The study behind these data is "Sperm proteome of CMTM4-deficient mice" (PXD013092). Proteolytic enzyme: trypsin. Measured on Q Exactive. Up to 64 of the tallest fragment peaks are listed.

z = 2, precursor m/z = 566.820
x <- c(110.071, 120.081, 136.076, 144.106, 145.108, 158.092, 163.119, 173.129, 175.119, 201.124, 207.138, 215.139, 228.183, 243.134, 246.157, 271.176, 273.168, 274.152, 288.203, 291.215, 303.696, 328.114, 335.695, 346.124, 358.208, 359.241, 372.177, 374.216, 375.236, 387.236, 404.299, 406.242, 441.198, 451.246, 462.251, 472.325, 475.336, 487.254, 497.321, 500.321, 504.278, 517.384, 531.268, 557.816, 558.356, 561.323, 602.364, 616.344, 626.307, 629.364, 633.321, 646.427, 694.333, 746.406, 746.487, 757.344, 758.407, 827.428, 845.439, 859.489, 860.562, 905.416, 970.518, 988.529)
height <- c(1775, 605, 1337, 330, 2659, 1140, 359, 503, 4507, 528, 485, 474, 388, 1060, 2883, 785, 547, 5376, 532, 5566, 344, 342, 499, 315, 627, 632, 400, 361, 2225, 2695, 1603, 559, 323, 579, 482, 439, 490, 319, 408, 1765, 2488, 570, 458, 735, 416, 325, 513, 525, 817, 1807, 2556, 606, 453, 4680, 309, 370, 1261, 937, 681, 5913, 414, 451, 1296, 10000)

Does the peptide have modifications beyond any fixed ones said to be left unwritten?
Yes, the following: an iTRAQ 4-plex tag on the N-terminus.

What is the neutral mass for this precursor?
Neutral mass: 1131.625 Da; formula: (m/z − 1.00728) × 2.

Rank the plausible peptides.
  (itraq4)-EILEESLR, probability 99%

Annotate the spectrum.
m/z 175.119: y1+ +R
m/z 288.203: y2+ +L
m/z 375.236: y3+ +S
m/z 504.278: y4+ +E
m/z 633.321: y5+ +E
m/z 746.406: y6+ +L
m/z 859.489: y7+ +I
m/z 274.152: b1+ +(itraq4)-E
m/z 387.236: b2+ +I
m/z 500.321: b3+ +L
m/z 629.364: b4+ +E
m/z 758.407: b5+ +E
m/z 845.439: b6+ +S
m/z 158.092: y1-NH3+
m/z 271.176: y2-NH3+
m/z 358.208: y3-NH3+
m/z 487.254: y4-NH3+
m/z 827.428: b6-H2O+
m/z 246.157: a1+
m/z 359.241: a2+
m/z 472.325: a3+
m/z 557.816: precursor-H2O++
m/z 173.129: internal SL-CO
m/z 201.124: internal SL
m/z 215.139: internal LE-CO
m/z 243.134: internal LE
m/z 328.114: internal EES-H2O
m/z 346.124: internal EES
m/z 372.177: internal LEE
m/z 145.108: intact tag

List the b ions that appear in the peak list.
b1, b2, b3, b4, b5 and b6.

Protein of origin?
Programmed cell death 6-interacting protein (Pdcd6ip, Q9WU78), residues 449 to 456.

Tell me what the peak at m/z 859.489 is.
mz=859.489; ion=y7+; description=the last 7 residues (ILEESLR), charge 1+